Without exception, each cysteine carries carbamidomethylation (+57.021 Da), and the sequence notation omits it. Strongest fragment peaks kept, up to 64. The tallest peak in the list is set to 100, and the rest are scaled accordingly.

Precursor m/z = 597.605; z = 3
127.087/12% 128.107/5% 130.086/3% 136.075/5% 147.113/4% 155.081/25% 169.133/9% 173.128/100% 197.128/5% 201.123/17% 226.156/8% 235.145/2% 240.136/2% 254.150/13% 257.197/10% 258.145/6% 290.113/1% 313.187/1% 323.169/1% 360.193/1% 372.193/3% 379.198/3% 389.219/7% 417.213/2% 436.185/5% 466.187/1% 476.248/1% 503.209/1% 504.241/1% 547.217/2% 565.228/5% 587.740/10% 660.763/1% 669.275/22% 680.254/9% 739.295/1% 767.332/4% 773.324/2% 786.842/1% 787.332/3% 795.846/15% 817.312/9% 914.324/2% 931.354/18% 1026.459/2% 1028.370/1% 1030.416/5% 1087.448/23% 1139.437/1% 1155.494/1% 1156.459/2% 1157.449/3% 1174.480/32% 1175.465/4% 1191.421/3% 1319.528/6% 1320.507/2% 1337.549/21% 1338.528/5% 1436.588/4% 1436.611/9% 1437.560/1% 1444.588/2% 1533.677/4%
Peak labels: {"173.128": "a2", "1174.480": "y10", "155.081": "internal GP", "1087.448": "y9", "669.275": "y11++", "1337.549": "y11", "931.354": "y7", "201.123": "b2", "795.846": "y14++", "254.150": "internal VGP", "127.087": "internal GP-CO", "587.740": "y10++", "169.133": "internal PV-CO", "1436.611": "y12", "680.254": "y5", "817.312": "y6", "1319.528": "y11-H2O", "258.145": "b3", "1030.416": "y8", "136.075": "imm(Y)", "565.228": "y4", "197.128": "internal PV", "436.185": "y3", "1533.677": "y13", "767.332": "y13++", "147.113": "y1", "787.332": "y14-NH3++", "1157.449": "y10-NH3", "130.086": "y1-NH3", "547.217": "y4-H2O", "417.213": "internal GPVY", "914.324": "y7-NH3", "1320.507": "y11-NH3", "1156.459": "y10-H2O", "240.136": "b3-H2O", "786.842": "y14-H2O++", "466.187": "y7++", "660.763": "y11-NH3++", "360.193": "internal PVY"}
Top hit: TVGPVYSGVNHDECEK
Estimated probability: 99%
Modifications: only the fixed ones; Formula: C75H115N21O28S; Intensity explained: 85%; Backbone bonds with an ion: 13 of 15; Source protein: Macro domain-containing protein (SMACR_03037, A0A8S8ZV40); Position in protein: 166-181; Protein's organism: Sordaria macrospora; Precursor neutral mass: 1789.793 Da; Termini: one end was not made by the enzyme

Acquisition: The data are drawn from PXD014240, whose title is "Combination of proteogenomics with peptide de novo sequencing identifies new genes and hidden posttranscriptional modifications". The sample was obtained from Sordaria macrospora. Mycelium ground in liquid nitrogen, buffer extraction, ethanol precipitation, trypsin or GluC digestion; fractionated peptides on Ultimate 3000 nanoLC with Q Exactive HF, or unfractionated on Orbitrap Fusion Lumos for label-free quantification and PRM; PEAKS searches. The protease used was trypsin.